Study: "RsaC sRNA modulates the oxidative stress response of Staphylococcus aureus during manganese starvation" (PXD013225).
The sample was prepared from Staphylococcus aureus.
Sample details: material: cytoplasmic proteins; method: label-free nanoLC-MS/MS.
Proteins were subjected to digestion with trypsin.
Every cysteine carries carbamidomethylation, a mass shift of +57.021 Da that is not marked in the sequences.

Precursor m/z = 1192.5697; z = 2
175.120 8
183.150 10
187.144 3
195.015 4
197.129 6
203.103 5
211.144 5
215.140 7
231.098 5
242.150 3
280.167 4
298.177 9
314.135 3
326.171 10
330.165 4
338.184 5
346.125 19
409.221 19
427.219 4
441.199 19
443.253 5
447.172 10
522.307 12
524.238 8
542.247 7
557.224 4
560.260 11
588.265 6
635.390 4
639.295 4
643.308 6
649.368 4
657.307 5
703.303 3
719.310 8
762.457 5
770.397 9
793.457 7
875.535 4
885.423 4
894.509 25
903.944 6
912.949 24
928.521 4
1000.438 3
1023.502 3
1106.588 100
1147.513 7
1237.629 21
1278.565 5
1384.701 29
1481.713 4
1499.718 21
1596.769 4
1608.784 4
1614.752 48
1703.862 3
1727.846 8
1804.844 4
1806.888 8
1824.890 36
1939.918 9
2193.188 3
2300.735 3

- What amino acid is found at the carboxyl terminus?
  That is arginine (R).

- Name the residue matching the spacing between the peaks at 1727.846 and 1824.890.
  Gap of 97.044 observed, consistent with residue mass 97.053 for proline (P).

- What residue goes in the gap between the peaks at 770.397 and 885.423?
  Delta = 115.026; match: asparagine (N) with deamidation (residue mass 115.027).

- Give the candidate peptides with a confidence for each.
  ITTEDPLN[+0.9840]DFMPDTGTIIAYR
Probability: 0.99

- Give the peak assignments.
    175.120 y1
  183.150 int. PL-CO
  187.144 a2
  197.129 b2-H2O
  203.103 int. TT
  211.144 int. PL
  215.140 b2
  231.098 int. TE
  298.177 b3-H2O
  314.135 int. PDT
  326.171 int. DPL
  338.184 y2
  346.125 int. TED
  409.221 y3
  427.219 b4-H2O
  441.199 int. DPLN[+0.9840]
  447.172 int. TTED
  522.307 y4
  542.247 b5-H2O
  560.260 b5
  588.265 int. PLN[+0.9840]DF
  635.390 y5
  639.295 b6-H2O
  657.307 b6
  719.310 int. PLN[+0.9840]DFM
  770.397 b7
  793.457 y7
  885.423 b8
  894.509 y8
  903.944 y16-H2O^2
  912.949 y16^2
  1106.588 y10
  1147.513 b10
  1237.629 y11
  1278.565 b11
  1384.701 y12
  1481.713 y13-H2O
  1499.718 y13
  1614.752 y14
  1727.846 y15
  1806.888 y16-H2O
  1824.890 y16
  1939.918 y17

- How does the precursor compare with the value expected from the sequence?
  That is an error of -0.2 ppm, since the calculated m/z is 1192.5699.

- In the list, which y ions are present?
  y1, y2, y3, y4, y5, y7, y8, y10, y11, y12, y13, y14, y15, y16 and y17.